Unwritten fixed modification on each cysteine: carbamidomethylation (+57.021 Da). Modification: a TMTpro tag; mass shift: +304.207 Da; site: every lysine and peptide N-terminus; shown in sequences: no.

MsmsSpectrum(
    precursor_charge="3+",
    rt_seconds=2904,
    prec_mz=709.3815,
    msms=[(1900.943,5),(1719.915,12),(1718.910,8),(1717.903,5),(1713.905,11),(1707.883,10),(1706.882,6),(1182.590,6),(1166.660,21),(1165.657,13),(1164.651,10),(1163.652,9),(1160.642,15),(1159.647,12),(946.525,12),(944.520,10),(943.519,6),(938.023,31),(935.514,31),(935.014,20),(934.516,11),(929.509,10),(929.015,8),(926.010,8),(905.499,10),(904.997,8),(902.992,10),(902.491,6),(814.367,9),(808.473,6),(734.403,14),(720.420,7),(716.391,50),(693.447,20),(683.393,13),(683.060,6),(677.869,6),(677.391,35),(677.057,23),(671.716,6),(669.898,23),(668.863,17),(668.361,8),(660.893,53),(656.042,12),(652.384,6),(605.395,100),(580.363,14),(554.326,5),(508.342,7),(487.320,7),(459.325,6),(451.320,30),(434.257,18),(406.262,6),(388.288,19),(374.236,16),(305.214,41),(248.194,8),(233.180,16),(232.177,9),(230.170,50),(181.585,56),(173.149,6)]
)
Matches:
1. EGNKS[Phospho]NDIEK: fairly high
Mods: phosphorylation on S5
Chemical formula: C69[13C]21H152N17[15N]6O32P
Theoretical neutral mass: 2125.1238 Da
Backbone bonds with an ion: 5 of 9
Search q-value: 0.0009
Source protein: GTP cyclohydrolase 1 (PF3D7_1224000, Q8I5H7)
Position in protein: 156-165
Organism: Plasmodium falciparum
Observed mass: 2125.123 Da
Peaks accounted for:
ion	m/z
whole tag	305.214
a1+	406.262
b1+	434.257
y1+	451.320
y2+	580.363
b7-H3PO4++	668.361
y3+	693.447
y4+	808.473
y5-NH3+	905.499

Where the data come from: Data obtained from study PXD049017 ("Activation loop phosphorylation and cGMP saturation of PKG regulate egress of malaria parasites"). Sample from Plasmodium falciparum 3D7. Conditions of this sample: strain: 3D7; material: schizonts; treatment: compound 2 for 2 h then washout for 15 min; extract: phosphopeptides (SMOAC TiO2 and Fe-NTA), high pH reversed-phase fraction; tmt mix: PKG-GFP control, pkg T695A and pkg T695E lines (rapamycin treated), 3 biological x 2 technical replicates; fraction: 4. The peptides result from digestion with trypsin. The instrument was Orbitrap Eclipse, and the fragmentation method was HCD.